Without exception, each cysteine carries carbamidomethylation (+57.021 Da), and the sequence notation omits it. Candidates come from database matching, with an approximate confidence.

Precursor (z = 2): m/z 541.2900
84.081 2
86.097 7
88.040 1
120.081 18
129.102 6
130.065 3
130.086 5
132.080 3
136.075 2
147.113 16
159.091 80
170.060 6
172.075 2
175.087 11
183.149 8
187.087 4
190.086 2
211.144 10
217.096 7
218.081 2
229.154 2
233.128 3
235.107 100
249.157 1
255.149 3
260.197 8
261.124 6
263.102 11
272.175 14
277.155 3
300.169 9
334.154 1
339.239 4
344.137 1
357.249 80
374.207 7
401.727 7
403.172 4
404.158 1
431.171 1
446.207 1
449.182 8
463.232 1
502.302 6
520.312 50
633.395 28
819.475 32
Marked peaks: 84.081 imm. K-NH3, 86.097 imm. L/I, 88.040 a1+, 120.081 imm. F, 129.102 y1-H2O+, 130.086 y1-NH3+, 136.075 imm. Y, 147.113 y1+, 159.091 imm. W, 183.149 internal PL-CO, 211.144 internal PL, 233.128 internal YP-CO, 235.107 a2+, 249.157 internal IY-CO, 260.197 y2+, 261.124 internal YP, 263.102 b2+, 272.175 internal WI-CO, 277.155 internal IY, 300.169 internal WI, 334.154 internal FW, 339.239 y3-H2O+, 357.249 y3+, 374.207 internal IYP, 401.727 y6-NH3++, 431.171 b3-H2O+, 449.182 b3+, 463.232 internal WIY, 502.302 y4-H2O+, 520.312 y4+, 633.395 y5+, 819.475 y6+
First choice: DFWIYPLK (confident, 99%)
PTMs: none | Calculated monoisotopic mass: 1080.5644 Da | Precursor mass error: +1.0 ppm | Intensity explained: 91% | Backbone bonds with an ion: 6 of 7 | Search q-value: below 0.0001 | Observed mass: 1080.565 Da

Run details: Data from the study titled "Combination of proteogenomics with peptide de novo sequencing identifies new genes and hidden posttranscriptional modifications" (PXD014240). The sample derives from Sordaria macrospora. Sample details: strain: R19027 (wild type); genotype: wild type; genome: PRJNA391581; material: mycelium; time: 7 days; medium: BMM liquid medium; method: trypsin digestion, pH 8. Cleavage enzyme: trypsin.